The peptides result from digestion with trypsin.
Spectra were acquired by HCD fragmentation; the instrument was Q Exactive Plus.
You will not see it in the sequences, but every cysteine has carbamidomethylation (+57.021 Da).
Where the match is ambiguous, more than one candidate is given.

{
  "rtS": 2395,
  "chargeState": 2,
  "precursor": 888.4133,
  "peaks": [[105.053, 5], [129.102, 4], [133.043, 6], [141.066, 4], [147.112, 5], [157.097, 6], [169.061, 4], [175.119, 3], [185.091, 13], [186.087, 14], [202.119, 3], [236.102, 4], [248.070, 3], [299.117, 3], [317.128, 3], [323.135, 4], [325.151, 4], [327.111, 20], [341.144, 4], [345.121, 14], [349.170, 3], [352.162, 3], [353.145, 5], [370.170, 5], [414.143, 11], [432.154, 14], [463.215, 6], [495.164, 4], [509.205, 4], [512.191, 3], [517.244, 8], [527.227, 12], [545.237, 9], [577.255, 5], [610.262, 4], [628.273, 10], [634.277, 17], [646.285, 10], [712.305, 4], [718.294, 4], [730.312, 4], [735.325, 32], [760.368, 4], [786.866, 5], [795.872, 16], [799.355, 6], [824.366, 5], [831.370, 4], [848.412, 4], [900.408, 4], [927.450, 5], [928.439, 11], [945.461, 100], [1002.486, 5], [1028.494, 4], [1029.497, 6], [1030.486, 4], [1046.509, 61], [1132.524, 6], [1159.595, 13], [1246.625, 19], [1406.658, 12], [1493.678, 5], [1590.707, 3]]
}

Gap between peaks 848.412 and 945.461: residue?
The spacing of 97.049 matches proline (P), whose residue mass is 97.053.

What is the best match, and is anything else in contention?
ANPSCSITPITGNNSDK - very strong, 99%

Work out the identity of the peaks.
{"129.102": "y1-H2O", "133.043": "imm C(cam)", "147.112": "y1", "157.097": "internal PS-CO", "169.061": "b2-NH3", "185.091": "internal PS", "186.087": "b2", "248.070": "internal SC", "327.111": "internal PSC-H2O", "345.121": "internal PSC", "349.170": "y3", "352.162": "b4-H2O", "353.145": "b4-NH3", "370.170": "b4", "432.154": "internal PSCS", "463.215": "y4", "512.191": "b5-H2O", "545.237": "internal PSCSI", "577.255": "y5", "634.277": "y6", "646.285": "internal PSCSIT", "712.305": "b7-H2O", "718.294": "y7-NH3", "730.312": "b7", "735.325": "y7", "786.866": "y15-H2O^2+", "795.872": "y15^2+", "831.370": "b8", "848.412": "y8", "927.450": "y9-H2O", "928.439": "y9-NH3", "945.461": "y9", "1028.494": "y10-H2O", "1046.509": "y10", "1159.595": "y11", "1246.625": "y12", "1406.658": "y13", "1493.678": "y14"}

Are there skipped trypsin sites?
Zero missed sites.

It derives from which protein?
Zinc finger protein 385B (ZNF385B, Q569K4), residues 206 to 222.